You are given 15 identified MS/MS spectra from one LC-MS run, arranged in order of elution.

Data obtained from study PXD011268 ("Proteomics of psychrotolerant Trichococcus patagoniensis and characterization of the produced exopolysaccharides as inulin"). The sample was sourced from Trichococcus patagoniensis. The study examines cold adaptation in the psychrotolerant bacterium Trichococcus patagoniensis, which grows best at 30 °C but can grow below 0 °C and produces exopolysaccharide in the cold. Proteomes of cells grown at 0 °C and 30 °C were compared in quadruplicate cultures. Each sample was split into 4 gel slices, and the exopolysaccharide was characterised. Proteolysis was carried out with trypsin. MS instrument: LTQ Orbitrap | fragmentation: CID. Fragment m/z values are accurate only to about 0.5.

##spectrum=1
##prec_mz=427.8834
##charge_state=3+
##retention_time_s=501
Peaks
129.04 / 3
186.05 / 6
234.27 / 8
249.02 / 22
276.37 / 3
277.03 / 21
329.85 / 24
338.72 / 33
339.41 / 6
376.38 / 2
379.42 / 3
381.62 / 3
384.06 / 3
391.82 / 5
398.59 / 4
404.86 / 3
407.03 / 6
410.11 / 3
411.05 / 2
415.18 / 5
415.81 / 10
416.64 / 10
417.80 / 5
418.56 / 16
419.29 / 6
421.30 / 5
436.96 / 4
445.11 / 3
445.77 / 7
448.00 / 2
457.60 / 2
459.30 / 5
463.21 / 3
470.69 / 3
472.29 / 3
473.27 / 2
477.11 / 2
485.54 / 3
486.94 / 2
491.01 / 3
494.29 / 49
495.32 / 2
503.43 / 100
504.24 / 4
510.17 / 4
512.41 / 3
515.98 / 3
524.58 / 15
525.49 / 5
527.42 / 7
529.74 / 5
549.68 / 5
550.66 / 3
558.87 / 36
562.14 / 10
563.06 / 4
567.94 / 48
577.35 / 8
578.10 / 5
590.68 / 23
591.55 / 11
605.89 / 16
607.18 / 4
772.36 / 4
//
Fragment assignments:
* 338.72 = y6^2
* 503.43 = y9^2
* 567.94 = y10^2
* 277.03 = b2
* 524.58 = b9^2
* 494.29 = y9-18^2
* 249.02 = a2
* 329.85 = y6-18^2 or y9-18^3
Ranking:
- FEDVDGKKESK (near certain)

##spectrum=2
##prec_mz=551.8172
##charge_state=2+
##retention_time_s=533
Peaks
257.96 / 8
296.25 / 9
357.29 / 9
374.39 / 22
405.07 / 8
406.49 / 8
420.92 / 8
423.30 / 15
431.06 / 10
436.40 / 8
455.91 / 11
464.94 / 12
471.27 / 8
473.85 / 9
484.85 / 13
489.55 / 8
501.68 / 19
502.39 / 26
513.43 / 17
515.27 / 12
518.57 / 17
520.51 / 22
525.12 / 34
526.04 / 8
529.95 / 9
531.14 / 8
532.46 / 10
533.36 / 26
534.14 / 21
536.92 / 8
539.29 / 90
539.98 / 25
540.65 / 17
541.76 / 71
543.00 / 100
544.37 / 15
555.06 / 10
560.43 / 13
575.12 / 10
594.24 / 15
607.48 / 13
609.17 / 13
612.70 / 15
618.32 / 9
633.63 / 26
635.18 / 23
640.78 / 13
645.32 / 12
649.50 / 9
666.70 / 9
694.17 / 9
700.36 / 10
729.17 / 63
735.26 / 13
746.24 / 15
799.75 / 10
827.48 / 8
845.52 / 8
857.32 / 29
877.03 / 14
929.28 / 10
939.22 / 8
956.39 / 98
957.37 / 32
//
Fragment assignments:
* 645.32 = y5
* 746.24 = y6
* 845.52 = y7
* 423.30 = y7^2
* 473.85 = y8^2
* 502.39 = y9^2
* 257.96 = b3
* 729.17 = b7
* 857.32 = b8
* 956.39 = b9
* 471.27 = y4-18
* 939.22 = b9-17
* 543.00 = parent-18^2
* 957.37 = b9 13C
Ranking:
- VGTVTRDQVK (near certain)

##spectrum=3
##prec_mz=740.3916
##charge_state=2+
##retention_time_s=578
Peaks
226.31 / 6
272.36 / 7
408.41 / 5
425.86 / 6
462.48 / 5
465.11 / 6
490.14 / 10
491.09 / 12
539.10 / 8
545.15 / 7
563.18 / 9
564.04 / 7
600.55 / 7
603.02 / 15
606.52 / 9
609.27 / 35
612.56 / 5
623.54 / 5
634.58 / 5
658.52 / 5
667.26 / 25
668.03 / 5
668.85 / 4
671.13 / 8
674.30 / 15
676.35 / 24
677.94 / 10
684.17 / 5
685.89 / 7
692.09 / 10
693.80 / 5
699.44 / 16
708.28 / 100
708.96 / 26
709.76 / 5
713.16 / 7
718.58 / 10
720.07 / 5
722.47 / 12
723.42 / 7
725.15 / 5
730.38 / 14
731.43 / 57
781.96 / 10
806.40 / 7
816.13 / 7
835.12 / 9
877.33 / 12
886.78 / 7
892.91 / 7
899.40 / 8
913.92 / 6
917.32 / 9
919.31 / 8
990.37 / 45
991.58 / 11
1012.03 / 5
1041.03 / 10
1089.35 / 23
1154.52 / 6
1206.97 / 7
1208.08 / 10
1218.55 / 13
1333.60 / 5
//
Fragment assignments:
* 563.18 = y5
* 806.40 = y7
* 877.33 = y8
* 990.37 = y9
* 1089.35 = y10
* 609.27 = y11^2
* 490.14 = b4
* 603.02 = b5
* 674.30 = b6
* 917.32 = b8
* 1218.55 = b11
* 1333.60 = b12
* 899.40 = b8-18
* 667.26 = b12^2 or y12^2
* 731.43 = parent-18^2
Ranking:
- M(+15.99)DKVIAKDTTVDK (near certain)

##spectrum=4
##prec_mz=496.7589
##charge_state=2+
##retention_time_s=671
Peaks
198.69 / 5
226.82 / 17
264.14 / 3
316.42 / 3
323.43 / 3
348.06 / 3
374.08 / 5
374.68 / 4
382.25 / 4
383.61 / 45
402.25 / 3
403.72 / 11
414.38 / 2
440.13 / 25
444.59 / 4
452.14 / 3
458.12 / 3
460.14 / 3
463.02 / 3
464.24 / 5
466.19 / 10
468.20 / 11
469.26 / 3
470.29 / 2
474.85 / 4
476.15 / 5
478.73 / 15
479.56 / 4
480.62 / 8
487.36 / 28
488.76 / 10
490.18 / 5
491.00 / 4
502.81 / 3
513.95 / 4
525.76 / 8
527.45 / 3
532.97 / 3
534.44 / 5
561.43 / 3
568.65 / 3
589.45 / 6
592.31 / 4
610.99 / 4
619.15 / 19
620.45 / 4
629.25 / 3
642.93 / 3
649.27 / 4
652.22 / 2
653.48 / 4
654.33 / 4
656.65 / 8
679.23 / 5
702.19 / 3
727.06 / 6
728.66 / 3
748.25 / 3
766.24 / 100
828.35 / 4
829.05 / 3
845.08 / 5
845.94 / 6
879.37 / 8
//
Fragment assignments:
* 490.18 = y5
* 619.15 = y6
* 766.24 = y7
* 383.61 = y7^2
* 879.37 = y8
* 440.13 = y8^2
* 226.82 = b2
* 374.08 = b3
* 748.25 = y7-18
* 629.25 = b6-18
* 828.35 = b8-18
* 487.36 = parent-18^2
Ranking:
- LLM(+15.99)ESGAQK (near certain)

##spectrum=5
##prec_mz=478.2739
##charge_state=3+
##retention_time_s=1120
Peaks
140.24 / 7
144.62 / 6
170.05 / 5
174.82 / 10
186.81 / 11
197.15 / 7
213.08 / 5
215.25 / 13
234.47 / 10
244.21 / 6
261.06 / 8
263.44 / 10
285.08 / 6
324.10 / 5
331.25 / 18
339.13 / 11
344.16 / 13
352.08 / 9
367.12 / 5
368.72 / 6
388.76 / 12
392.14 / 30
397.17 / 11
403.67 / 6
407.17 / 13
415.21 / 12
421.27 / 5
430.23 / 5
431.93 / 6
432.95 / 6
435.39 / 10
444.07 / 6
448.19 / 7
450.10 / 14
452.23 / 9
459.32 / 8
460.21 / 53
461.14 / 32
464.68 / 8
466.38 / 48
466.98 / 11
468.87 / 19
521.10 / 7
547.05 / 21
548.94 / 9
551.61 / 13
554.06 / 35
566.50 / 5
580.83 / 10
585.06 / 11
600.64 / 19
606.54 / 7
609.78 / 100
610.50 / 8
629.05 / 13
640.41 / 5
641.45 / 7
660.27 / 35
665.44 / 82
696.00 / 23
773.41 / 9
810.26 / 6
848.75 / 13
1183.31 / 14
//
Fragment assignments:
* 392.14 = y4
* 459.32 = y9^2
* 566.50 = y11^2
* 609.78 = y12^2
* 660.27 = y13^2
* 215.25 = b2
* 415.21 = b8^2
* 464.68 = b9^2
* 600.64 = b12^2
* 197.15 = b2-18
Ranking:
- LTSVDKANVLASSK (near certain)

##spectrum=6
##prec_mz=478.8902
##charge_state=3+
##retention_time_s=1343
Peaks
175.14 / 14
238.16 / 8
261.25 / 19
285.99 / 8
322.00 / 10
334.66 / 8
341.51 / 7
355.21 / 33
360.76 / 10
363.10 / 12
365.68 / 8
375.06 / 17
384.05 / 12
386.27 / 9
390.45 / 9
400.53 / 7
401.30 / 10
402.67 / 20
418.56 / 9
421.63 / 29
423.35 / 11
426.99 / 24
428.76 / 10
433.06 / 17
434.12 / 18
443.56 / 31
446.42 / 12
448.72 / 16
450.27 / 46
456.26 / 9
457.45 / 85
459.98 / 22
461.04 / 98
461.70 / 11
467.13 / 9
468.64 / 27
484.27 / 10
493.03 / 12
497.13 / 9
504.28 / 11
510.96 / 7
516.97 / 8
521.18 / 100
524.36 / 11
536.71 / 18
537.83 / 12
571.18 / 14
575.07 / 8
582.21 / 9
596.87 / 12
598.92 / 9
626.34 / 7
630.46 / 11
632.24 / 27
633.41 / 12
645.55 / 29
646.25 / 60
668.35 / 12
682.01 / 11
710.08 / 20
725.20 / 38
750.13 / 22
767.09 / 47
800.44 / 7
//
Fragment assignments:
* 175.14 = y1
* 322.00 = y2
* 450.27 = y3
* 521.18 = y4
* 668.35 = y5
* 725.20 = y6
* 363.10 = y6^2
* 510.96 = b4
* 582.21 = b5
* 710.08 = b6
* 767.09 = b7
* 384.05 = b7^2
* 457.45 = b8^2
* 433.06 = y3-17
* 261.25 = y4^2 or b2
* 493.03 = b4-18 or b9^2
Ranking:
- IM(+15.99)SYAQGFAQM(+15.99)R (near certain)

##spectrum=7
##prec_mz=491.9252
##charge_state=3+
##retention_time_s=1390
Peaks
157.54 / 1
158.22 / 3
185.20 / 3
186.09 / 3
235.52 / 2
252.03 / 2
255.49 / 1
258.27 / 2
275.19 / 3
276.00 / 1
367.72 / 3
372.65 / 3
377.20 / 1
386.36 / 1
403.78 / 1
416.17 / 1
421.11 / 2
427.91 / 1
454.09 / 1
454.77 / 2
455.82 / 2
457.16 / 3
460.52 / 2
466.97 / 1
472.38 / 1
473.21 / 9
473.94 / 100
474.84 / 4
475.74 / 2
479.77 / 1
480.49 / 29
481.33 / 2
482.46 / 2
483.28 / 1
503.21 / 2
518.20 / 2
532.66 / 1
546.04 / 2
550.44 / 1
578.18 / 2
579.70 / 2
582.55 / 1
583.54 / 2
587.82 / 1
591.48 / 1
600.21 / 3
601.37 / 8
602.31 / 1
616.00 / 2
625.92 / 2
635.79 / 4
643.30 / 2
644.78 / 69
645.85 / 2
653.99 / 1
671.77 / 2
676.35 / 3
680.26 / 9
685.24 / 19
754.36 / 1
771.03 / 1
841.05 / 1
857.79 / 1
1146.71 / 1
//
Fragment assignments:
* 275.19 = y2
* 372.65 = y6^2
* 644.78 = y11^2
* 680.26 = y12^2
* 600.21 = b11^2
* 635.79 = y11-18^2
* 158.22 = a2
* 601.37 = b6 or y10^2
Ranking:
- NASDNVEKIVEQK (near certain)

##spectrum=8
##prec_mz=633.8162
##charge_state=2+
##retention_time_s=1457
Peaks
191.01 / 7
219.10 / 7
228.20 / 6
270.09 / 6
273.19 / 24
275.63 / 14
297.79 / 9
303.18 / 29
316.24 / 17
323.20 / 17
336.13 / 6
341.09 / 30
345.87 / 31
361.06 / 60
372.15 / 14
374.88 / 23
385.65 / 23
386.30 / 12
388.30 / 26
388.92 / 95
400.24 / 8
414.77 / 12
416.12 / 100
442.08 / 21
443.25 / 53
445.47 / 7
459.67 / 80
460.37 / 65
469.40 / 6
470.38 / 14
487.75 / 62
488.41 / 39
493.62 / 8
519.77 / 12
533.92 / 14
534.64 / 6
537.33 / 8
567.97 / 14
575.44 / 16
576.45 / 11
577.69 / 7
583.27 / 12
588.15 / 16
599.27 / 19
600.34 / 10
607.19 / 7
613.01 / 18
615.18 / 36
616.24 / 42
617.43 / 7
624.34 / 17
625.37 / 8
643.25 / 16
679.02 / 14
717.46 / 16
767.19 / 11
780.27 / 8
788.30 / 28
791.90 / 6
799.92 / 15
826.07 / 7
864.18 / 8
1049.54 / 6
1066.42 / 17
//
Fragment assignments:
* 588.15 = y6
* 717.46 = y7
* 788.30 = y8
* 1066.42 = y10
* 533.92 = y10^2
* 316.24 = b3
Ranking:
- VTDYAEIAEGAK (very likely)

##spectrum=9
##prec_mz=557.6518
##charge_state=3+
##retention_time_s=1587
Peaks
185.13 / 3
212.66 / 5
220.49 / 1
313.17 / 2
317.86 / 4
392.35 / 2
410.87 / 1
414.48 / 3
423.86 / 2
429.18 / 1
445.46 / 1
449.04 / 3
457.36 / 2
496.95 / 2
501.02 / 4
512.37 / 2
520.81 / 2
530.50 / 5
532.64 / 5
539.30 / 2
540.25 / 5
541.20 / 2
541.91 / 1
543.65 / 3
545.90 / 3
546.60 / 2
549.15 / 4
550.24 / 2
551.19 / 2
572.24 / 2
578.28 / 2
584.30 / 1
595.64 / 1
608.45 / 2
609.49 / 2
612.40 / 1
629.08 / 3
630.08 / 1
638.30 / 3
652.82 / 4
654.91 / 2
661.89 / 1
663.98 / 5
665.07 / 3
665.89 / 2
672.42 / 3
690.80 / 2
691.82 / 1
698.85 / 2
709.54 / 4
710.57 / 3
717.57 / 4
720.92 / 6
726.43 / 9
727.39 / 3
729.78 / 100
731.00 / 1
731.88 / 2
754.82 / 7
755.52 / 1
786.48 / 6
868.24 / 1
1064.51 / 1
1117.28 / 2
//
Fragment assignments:
* 578.28 = y11^2
* 629.08 = y12^2
* 672.42 = y13^2
* 729.78 = y14^2
* 786.48 = y15^2
* 698.85 = b14^2
* 720.92 = y14-18^2
* 185.13 = a2
Ranking:
- VIDSTGGLNLTEVPKK (very likely)

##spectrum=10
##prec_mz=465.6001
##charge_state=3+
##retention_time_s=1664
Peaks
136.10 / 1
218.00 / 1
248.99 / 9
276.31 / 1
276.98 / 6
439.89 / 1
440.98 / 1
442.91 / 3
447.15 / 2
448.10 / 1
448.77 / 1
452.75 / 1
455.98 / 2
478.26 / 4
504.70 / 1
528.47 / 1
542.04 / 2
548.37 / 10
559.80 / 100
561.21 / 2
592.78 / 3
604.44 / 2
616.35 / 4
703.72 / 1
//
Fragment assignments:
* 442.91 = y8^2
* 478.26 = y9^2
* 559.80 = y10^2
* 616.35 = y11^2
* 276.98 = b2
* 248.99 = a2
Ranking:
- YLYAPALVSNKR (very likely)

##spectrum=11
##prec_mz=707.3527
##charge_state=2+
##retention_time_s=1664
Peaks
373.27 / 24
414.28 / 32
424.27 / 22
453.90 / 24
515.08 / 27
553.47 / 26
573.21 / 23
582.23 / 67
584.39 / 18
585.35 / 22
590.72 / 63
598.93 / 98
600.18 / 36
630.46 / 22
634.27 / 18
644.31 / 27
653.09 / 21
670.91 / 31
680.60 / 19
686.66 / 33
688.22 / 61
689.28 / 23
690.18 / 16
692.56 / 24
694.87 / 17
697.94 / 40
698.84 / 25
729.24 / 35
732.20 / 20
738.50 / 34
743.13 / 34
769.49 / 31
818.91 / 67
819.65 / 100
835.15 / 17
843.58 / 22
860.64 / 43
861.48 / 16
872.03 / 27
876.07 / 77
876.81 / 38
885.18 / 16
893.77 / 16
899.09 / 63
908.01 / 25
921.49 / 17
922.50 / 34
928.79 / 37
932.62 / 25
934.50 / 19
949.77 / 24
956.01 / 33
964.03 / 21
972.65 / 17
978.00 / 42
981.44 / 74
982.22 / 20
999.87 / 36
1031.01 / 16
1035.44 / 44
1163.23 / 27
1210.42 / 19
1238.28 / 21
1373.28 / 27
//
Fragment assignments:
* 414.28 = y4
* 515.08 = y5
* 644.31 = y6
* 743.13 = y7
* 872.03 = y8
* 1035.44 = y9
* 1163.23 = y10
* 582.23 = y10^2
* 670.91 = b5
* 899.09 = b7
* 1210.42 = b10
* 653.09 = b5-18
* 697.94 = parent-18^2
Ranking:
- SYQYEVETPLGK (near certain)

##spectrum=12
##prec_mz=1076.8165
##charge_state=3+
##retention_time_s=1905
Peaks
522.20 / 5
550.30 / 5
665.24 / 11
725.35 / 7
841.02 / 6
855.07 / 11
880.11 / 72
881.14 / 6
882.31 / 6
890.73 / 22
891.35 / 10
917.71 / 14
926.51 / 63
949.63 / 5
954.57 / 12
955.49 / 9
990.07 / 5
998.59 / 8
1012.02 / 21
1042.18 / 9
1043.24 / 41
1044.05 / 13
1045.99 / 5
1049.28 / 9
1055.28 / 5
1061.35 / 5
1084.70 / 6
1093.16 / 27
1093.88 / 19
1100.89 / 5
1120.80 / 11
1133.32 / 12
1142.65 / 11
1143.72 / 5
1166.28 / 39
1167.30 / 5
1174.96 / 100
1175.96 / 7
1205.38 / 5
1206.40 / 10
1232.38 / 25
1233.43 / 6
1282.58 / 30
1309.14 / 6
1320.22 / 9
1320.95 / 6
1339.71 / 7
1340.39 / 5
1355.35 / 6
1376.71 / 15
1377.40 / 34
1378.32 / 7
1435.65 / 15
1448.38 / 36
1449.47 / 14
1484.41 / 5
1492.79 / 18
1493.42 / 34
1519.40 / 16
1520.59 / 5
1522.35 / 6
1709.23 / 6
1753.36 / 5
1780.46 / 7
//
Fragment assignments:
* 880.11 = y7
* 1043.24 = y8
* 1206.40 = y9
* 1320.22 = y10
* 1377.40 = y11
* 1448.38 = y12
* 1519.40 = y13
* 998.59 = y17^2
* 1282.58 = y22^2
* 1340.39 = y23^2
* 1522.35 = y26^2
* 665.24 = b6
* 1133.32 = b10
* 1232.38 = b11
* 725.35 = b13^2
* 855.07 = b15^2
* 1780.46 = b16
* 926.51 = b17^2
* 954.57 = b18^2
* 1012.02 = b19^2
* 1093.16 = b20^2
* 1174.96 = b21^2
* 1355.35 = b24^2
* 1435.65 = b25^2
* 1493.42 = b26^2
* 890.73 = b16^2 or y15^2
* 917.71 = b17-17^2 or b17-18^2
* 1166.28 = b21-18^2 or b21-17^2
* 881.14 = y7 13C
* 1044.05 = y8 13C
* 1233.43 = b11 13C
* 1378.32 = y11 13C
* 1520.59 = y13 13C
Ranking:
- IAHEVDPENQVGC(+57.02)M(+15.99)LAAGNYYPYTC(+57.02)DPK (near certain)

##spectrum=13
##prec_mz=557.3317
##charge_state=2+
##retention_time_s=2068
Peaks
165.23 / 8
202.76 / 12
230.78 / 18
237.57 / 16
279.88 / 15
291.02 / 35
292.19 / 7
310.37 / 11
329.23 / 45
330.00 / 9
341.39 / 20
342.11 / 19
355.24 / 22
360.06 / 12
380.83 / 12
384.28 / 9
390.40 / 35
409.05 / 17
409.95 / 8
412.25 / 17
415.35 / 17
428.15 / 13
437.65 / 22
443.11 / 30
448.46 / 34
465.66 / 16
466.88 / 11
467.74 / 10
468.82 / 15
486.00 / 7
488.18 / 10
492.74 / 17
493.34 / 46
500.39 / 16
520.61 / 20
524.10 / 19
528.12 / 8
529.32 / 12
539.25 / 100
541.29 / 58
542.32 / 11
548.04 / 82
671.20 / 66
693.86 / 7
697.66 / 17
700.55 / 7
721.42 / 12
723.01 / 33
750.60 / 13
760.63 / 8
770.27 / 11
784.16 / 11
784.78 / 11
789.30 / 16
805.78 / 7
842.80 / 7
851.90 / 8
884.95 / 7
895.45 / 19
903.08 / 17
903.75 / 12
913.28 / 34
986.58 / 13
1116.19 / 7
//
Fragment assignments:
* 291.02 = y3
* 390.40 = y4
* 671.20 = y7
* 784.16 = y8
* 913.28 = y9
* 443.11 = b4
* 486.00 = y5-17
* 895.45 = y9-18
* 548.04 = parent-18^2
Ranking:
- SLEIPAIVGSK (near certain)

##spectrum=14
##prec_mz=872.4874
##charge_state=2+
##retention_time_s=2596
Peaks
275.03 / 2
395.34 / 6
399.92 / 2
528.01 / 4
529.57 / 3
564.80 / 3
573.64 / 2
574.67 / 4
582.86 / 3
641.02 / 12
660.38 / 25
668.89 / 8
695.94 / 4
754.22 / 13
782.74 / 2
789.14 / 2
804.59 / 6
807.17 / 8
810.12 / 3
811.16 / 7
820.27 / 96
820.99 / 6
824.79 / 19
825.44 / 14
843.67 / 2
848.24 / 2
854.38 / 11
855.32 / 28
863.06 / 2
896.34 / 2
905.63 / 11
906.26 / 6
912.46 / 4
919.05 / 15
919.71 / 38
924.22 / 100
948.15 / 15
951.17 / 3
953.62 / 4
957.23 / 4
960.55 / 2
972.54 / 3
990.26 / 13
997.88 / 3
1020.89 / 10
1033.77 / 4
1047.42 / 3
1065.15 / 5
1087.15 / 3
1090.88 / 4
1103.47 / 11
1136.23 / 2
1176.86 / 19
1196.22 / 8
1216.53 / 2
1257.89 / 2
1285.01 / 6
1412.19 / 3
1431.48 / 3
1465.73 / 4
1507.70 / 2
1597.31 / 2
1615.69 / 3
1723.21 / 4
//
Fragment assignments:
* 275.03 = y2
* 820.27 = y7
* 919.71 = y8
* 990.26 = y9
* 1103.47 = y10
* 1216.53 = y11
* 528.01 = b5
* 641.02 = b6
* 754.22 = b7
* 825.44 = b8
* 924.22 = b9
* 807.17 = b8-18
* 906.26 = b9-18
* 896.34 = a9
Ranking:
- EVIEGLLAVPVYEGQK (very likely)

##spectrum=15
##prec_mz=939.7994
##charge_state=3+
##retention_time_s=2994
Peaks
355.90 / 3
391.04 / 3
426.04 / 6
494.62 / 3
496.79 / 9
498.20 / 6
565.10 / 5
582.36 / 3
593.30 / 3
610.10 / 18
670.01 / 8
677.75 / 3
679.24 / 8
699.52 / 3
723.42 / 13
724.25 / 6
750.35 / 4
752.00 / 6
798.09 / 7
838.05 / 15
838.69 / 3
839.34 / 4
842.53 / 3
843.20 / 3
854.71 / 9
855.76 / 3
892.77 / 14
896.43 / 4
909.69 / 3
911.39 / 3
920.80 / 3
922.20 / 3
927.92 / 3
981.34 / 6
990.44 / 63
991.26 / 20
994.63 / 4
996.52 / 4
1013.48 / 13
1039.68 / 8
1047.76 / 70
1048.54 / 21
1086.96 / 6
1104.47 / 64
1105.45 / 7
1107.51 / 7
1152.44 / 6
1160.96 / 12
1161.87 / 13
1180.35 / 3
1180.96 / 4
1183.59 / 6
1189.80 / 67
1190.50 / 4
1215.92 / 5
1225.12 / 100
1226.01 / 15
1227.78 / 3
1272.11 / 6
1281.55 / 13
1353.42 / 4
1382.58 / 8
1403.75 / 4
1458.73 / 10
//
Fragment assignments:
* 896.43 = y8
* 911.39 = y16^2
* 990.44 = y18^2
* 1047.76 = y19^2
* 1104.47 = y20^2
* 1160.96 = y21^2
* 1189.80 = y22^2
* 1225.12 = y23^2
* 1281.55 = y24^2
* 610.10 = b7
* 723.42 = b8
* 996.52 = b11
* 892.77 = b18^2
* 854.71 = y15^2 or y24^3
* 724.25 = b8 13C
Ranking:
- AALIAGLLDGTIDC(+57.02)IATDHAPHGEEEK (very likely)